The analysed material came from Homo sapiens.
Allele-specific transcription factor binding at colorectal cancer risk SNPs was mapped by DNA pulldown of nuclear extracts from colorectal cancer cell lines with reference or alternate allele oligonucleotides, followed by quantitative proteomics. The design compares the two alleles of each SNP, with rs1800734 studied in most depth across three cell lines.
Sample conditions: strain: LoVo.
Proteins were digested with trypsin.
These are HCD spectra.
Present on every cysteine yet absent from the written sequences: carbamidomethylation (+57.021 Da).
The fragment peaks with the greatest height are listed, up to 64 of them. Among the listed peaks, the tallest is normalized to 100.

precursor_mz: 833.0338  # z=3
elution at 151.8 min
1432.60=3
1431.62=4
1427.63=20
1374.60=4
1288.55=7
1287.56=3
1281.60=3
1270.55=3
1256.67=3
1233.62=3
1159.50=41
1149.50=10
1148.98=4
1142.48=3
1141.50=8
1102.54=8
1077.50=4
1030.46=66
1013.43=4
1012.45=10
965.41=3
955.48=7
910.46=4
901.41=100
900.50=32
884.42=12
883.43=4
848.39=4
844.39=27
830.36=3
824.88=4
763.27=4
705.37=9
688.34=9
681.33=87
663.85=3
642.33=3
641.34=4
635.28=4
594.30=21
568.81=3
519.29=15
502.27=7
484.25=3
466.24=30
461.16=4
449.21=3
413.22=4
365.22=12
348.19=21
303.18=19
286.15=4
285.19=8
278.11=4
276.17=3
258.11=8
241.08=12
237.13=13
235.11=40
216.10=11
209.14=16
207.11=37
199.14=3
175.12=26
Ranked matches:
  SFIK[Carbamyl]WCNSGSQEEGYSQYQR, probability 0.60
  [Carbamyl]-SFIKWCNSGSQEEGYSQYQR, probability 0.40
The site of the modification is ambiguous.
Source protein: THO complex subunit 7 (THOC7, Q6I9Y2)
Peaks accounted for, assuming the first: 175.12: y1, 303.18: y2, 466.24: y3, 594.30: y4, 681.33: y5, 844.39: y6, 901.41: y7, 1030.46: y8, 1159.50: y9, 1287.56: y10, 1374.60: y11, 1431.62: y12, 235.11: b2, 348.19: b3, 519.29: b4, 705.37: b5, 286.15: y2-NH3, 449.21: y3-NH3, 1012.45: y8-H2O, 1013.43: y8-NH3, 1141.50: y9-H2O, 1142.48: y9-NH3, 1270.55: y10-NH3, 635.28: y10-H2O 2+, 502.27: b4-NH3, 688.34: b5-NH3, 848.39: b6-NH3, 207.11: a2, 216.10: internal-SQ, 258.11: internal-QE, 285.19: internal-IK[Carbamyl], 461.16: internal-WCN